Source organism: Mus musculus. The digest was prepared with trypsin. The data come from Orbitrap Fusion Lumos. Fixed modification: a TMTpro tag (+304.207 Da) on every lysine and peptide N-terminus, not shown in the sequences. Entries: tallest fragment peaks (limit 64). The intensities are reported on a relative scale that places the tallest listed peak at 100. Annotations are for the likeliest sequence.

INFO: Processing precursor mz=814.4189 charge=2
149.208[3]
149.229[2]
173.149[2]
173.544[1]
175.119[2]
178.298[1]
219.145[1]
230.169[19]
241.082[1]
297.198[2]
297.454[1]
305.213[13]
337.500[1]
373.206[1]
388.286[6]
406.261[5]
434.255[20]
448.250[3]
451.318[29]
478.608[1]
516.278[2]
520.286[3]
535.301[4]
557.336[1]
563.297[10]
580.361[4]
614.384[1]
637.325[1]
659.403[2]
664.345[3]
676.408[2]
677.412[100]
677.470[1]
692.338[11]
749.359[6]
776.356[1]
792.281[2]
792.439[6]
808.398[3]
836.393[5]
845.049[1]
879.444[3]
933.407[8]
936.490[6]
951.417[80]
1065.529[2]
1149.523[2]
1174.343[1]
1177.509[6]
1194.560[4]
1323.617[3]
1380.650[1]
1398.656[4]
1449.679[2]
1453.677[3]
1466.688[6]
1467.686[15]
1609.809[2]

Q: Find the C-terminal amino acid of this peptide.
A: It is lysine (K).

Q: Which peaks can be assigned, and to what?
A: {"451.32": "y1", "580.36": "y2", "677.41": "y3", "792.44": "y4", "936.49": "y6", "1065.53": "y7", "434.26": "b1", "563.30": "b2", "692.34": "b3", "749.36": "b4", "836.39": "b5", "951.42": "b6", "1177.51": "b8", "659.40": "y3-18", "933.41": "b6-18", "406.26": "a1", "535.30": "a2", "664.35": "a3", "808.40": "a5", "1149.52": "a8", "305.21": "tag ion"}

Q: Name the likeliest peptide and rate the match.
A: EEEGSDPEK 99%

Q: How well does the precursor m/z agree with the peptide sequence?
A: Theoretical m/z 814.4190; mass error -0.1 ppm.

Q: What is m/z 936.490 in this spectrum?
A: m/z: 936.490 | Ion: y6 | Description: the last 6 residues (GSDPEK), charge 1+

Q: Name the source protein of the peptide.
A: Phospholipid-transporting ATPase ABCA3 (Abca3, Q8R420), residues 504 to 512.

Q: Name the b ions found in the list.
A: b1, b2, b3, b4, b5, b6 and b8.